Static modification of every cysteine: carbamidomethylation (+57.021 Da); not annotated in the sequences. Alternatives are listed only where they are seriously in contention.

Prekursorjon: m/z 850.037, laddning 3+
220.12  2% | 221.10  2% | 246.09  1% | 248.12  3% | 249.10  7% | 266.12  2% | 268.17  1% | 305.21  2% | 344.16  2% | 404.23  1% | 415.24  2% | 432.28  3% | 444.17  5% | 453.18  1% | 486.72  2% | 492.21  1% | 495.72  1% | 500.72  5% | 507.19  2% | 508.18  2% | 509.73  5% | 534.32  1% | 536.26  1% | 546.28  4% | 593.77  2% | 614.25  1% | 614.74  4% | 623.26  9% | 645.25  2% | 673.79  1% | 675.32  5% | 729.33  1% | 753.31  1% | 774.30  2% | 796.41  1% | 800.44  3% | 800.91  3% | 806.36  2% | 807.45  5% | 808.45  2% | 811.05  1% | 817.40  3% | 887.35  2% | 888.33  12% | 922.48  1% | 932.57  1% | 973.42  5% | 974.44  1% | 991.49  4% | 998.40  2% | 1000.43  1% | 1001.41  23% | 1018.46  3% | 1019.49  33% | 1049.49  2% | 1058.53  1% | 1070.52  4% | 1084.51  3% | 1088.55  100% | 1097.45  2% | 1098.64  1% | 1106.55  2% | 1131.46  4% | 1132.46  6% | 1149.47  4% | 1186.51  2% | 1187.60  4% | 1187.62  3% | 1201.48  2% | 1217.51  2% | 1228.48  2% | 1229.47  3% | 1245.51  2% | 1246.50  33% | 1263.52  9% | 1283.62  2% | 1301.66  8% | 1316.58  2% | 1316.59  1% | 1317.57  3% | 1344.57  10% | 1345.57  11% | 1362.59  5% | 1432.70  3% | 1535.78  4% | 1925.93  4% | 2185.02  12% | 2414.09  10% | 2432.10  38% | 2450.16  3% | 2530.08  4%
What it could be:
#1 QHSGDHENLMNVPS[Phospho]DK[Label:2H(4)]EMFSR[Label:13C(6)]	very strong, 99%
Mods: phosphorylation on S14, a SILAC label on K16 and a heavy SILAC label on R21
Calculated mass: 2547.0917 Da
Cleavages seen: 12 of 20
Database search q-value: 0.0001
Protein match: Phosphoprotein associated with glycosphingolipid-enriched microdomains 1 (PAG1, Q9NWQ8)
Peak labels:
y9-H3PO4: 1088.55
b11-NH3: 1246.50
b9-NH3: 1001.41
b8-NH3: 888.33
y19-H3PO4: 2185.02
b12-NH3: 1345.57
b12-H2O: 1344.57
b11-H2O++: 623.26
b11: 1263.52
y11-H3PO4: 1301.66
b2-NH3: 249.10
b10-NH3: 1132.46
b12: 1362.59
y6: 807.45
y5: 675.32
b9-H2O++: 500.72
b9++: 509.73
b8-H2O++: 444.17
b10-H2O: 1131.46
y16-H3PO4: 1925.93
b10: 1149.47
y8-H3PO4: 991.49
y4: 546.28
b2-H2O: 248.12
y10-H3PO4: 1187.62
y12-H3PO4: 1432.70
b18-H3PO4++: 1018.46
y9: 1186.51
b2: 266.12
b5-H2O: 507.19
y18-H3PO4++: 1049.49
y3: 415.24
b11-H2O: 1245.51
b6-NH3: 645.25
b5-NH3: 508.18
y9++: 593.77
b8-H2O: 887.35
y7: 922.48
MN internal: 246.09
b8++: 453.18
y2: 268.17
y6++: 404.23
b9-H2O: 1000.43

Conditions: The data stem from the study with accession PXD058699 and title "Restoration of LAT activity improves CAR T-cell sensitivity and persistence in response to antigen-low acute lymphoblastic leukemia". Organism(s): Homo sapiens. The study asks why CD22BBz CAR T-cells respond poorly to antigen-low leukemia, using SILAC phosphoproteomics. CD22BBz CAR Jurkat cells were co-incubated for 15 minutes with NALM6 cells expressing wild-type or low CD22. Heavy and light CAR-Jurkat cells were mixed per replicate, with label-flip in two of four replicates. For digestion, trypsin was used. For these measurements the instrument was Q Exactive HF-X. Peaks come from MaxQuant's processed lists, in which most multiply charged fragments are given as 1+.